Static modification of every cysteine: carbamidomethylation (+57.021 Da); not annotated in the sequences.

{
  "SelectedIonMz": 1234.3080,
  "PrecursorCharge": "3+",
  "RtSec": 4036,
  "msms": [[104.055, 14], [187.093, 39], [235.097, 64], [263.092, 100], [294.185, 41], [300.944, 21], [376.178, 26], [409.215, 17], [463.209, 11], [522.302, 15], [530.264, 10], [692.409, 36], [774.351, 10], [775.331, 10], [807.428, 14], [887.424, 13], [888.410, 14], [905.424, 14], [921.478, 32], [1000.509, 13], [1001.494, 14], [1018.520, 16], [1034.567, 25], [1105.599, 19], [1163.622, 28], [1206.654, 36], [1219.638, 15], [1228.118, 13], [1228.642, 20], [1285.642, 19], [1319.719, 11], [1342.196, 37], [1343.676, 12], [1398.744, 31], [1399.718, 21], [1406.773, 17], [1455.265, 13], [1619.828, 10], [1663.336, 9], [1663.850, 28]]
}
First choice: MMLSGGNTLILDEPTNHLDLESITALNDGLLDFK
Conf.: firm, 99%
PTMs: none
Calculated monoisotopic mass: 3699.8376 Da
Explained intensity: 89%
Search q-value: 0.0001
Source protein: ABC transporter ATP-binding protein (ykpA, A0A1D2KY73)
Fragment matches:
- M immonium, 104.06
- a2, 235.10
- b2, 263.09
- y2, 294.19
- b3, 376.18
- y3, 409.22
- b4, 463.21
- y4, 522.30
- y6, 692.41
- b8-18, 774.35
- b8-17, 775.33
- y7, 807.43
- b9-18, 887.42
- b9-17, 888.41
- b9, 905.42
- y8, 921.48
- b10-18, 1000.51
- b10-17, 1001.49
- b10, 1018.52
- y9, 1034.57
- y10, 1105.60
- y21(2+), 1163.62
- y11, 1206.65
- y22-17(2+), 1219.64
- y22(2+), 1228.12
- p-17(3+), 1228.64
- y23(2+), 1285.64
- y12, 1319.72
- y24(2+), 1342.20
- y25(2+), 1398.74
- y13, 1406.77
- y26(2+), 1455.27
- y30(2+), 1619.83
- y31(2+), 1663.34
- y31(2+) 13C, 1663.85

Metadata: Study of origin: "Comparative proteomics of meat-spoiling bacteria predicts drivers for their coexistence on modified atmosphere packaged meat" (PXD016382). Proteins were subjected to digestion with trypsin. The instrument was Q Exactive HF-X, and the fragmentation method was HCD.